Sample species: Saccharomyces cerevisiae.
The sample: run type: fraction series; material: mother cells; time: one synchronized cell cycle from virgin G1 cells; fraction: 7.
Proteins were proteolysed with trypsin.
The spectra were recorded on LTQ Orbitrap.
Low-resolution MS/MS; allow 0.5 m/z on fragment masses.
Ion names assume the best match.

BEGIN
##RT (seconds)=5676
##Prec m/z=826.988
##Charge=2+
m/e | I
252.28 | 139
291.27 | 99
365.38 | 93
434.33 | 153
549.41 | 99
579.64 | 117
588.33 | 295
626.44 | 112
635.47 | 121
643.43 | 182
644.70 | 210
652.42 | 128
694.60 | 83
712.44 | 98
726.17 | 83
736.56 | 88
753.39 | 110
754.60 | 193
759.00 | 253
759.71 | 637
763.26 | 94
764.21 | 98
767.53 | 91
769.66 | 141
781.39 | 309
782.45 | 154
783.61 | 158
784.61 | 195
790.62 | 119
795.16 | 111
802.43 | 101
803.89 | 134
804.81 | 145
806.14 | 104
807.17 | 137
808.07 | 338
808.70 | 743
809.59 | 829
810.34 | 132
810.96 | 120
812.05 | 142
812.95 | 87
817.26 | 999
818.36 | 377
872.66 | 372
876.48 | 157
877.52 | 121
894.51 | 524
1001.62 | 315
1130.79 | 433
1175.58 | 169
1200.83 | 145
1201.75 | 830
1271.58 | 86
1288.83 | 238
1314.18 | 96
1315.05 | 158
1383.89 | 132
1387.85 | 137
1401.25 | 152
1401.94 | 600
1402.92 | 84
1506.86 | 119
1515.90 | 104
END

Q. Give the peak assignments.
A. 252.28 (b2); 365.38 (y3); 434.33 (b4-H2O); 549.41 (y5); 635.47 (b6-NH3); 652.42 (b6); 694.60 (b13²⁺); 759.71 (y7); 763.26 (b7-H2O); 781.39 (b7); 782.45 (b7 iso1); 872.66 (y8); 876.48 (b8-H2O); 894.51 (b8); 1001.62 (y9); 1130.79 (y10); 1175.58 (b11); 1201.75 (y11); 1271.58 (b12-NH3); 1288.83 (b12); 1315.05 (y12); 1383.89 (y13-H2O); 1387.85 (b13); 1401.94 (y13); 1402.92 (y13 iso1); 1515.90 (y14)

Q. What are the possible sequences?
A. HNSIAEEIPIAIVLK(+6) [99%]

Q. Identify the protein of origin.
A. DNA-directed RNA polymerase III subunit RPC2 (RET1, P22276), residues 244 to 258.

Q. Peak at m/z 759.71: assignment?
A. The identity of the m/z 759.71 peak is y7: the last 7 residues (PIAIVLK), charge 1+.